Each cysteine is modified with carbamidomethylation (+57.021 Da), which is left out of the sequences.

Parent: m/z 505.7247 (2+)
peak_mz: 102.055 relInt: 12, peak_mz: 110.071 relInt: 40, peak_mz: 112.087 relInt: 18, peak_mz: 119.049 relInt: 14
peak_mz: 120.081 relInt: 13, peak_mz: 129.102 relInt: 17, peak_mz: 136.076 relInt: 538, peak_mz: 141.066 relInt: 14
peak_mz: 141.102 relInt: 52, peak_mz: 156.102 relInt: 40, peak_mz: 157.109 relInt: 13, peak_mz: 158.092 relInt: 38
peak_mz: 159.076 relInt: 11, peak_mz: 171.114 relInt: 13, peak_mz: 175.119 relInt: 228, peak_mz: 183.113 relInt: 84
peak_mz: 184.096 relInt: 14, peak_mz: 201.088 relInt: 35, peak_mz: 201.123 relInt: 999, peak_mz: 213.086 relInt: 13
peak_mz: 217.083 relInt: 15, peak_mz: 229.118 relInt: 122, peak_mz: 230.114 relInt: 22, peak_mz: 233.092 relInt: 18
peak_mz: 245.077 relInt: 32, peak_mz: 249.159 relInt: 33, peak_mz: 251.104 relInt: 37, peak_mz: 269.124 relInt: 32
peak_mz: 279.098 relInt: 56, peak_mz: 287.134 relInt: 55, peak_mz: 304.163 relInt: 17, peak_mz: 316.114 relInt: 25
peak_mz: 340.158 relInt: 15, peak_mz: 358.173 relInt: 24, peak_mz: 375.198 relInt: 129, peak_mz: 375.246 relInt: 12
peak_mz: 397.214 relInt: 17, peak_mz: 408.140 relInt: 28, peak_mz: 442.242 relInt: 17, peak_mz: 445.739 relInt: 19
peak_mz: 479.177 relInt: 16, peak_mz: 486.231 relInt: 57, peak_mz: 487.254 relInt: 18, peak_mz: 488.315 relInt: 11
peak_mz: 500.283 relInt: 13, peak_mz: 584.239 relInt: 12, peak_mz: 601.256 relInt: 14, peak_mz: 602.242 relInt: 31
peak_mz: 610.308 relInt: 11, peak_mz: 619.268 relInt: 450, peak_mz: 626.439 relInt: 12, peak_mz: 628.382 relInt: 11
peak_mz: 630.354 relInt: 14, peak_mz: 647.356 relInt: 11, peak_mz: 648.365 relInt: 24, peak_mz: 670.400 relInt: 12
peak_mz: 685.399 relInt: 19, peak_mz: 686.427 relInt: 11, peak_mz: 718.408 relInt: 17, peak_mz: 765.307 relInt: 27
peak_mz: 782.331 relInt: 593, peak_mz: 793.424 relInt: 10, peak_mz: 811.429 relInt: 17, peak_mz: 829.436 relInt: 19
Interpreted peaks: y1 = 175.119; y2 = 304.163; y3 = 375.198; y5 = 619.268; y6 = 782.331; b2 = 229.118; y1-18 = 157.109; y1-17 = 158.092; y2-17 = 287.134; y3-17 = 358.173; y4-18 = 486.231; y5-18 = 601.256; y5-17 = 602.242; y6-17 = 765.307; a2 = 201.123; int(EA) = 201.088; int(DE-28) = 217.083; int(DE) = 245.077; int(YD-28) = 251.104; int(YD) = 279.098; int(DEA) = 316.114; int(YDE) = 408.140; int(YDEA) = 479.177; Imm-E = 102.055; Imm-R-17 = 112.087; Imm-Y = 136.076
Possible identities:
1. DLYDEAER - 99%
Modifications: none | Calculated mass: 1009.4353 Da | Precursor error: -0.4 ppm | Intensity explained: 83% | Precursor neutral mass: 1009.435 Da | Order not fixed by the main ion series: D1-L2, D4-E5

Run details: Conditions of this sample: run type: standard. Method used for fragmentation: HCD. The peptides are synthetic standards.